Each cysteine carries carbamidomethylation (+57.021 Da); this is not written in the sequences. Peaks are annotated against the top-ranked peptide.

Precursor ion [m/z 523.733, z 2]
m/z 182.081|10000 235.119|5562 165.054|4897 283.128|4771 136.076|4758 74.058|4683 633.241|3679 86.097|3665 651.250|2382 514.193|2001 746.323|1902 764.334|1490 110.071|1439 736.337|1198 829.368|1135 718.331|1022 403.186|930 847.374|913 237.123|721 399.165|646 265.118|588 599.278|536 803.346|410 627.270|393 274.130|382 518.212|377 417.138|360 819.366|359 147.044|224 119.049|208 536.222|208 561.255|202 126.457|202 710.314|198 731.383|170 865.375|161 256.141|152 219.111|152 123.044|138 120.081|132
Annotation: {"74.06": "imm(T)", "86.10": "imm(L/I)", "110.07": "imm(H)", "136.08": "imm(Y)", "182.08": "y1", "235.12": "b2", "265.12": "y2-H2O", "283.13": "y2", "399.17": "internal-PWD", "403.19": "b3-H2O", "417.14": "internal-WDD", "514.19": "internal-PWDD", "518.21": "b4-H2O", "536.22": "b4", "633.24": "b5-H2O", "651.25": "b5", "736.34": "a6", "746.32": "b6-H2O", "764.33": "b6", "847.37": "b7-H2O", "865.38": "b7"}
Proposed peptides: {"HPWDDITY": "very strong"}
Modifications: none
Bonds covered: 5 of 7
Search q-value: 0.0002
Protein match: ATP citrate synthase (acl1, A0A8S8ZNB4)
Position in protein: 646-653
Taxon: Sordaria macrospora
Neutral mass: 1045.451 Da
Termini: one end was not made by the enzyme
Order not shown by the fragments: H1-P2, W3-D4

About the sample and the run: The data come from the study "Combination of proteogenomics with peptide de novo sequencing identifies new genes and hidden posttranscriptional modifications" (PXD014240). The sample analysed here came from Sordaria macrospora. Sample details: strain: R19027 (wild type); genotype: wild type; genome: PRJNA391581; material: mycelium; time: 7 days; medium: BMM liquid medium; method: trypsin digestion, pH 8. Digestion enzyme: trypsin.